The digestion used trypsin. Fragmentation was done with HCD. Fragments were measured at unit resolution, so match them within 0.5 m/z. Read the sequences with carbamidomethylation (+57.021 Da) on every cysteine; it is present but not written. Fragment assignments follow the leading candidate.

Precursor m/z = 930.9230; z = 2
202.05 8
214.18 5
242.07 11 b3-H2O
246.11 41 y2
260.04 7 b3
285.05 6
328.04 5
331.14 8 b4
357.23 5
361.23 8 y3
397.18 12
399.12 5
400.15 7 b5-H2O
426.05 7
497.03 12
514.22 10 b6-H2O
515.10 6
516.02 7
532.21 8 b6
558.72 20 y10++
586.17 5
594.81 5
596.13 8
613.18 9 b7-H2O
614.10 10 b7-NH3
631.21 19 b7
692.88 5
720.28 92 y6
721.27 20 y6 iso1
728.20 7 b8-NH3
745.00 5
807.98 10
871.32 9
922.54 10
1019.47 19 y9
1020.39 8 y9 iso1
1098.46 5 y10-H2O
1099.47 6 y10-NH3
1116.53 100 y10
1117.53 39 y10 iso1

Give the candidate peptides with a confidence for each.
DSGASNVNPPSDPVYDAR (high)

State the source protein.
Uncharacterized protein YbfG (ybfG, O31447), residues 499 to 516.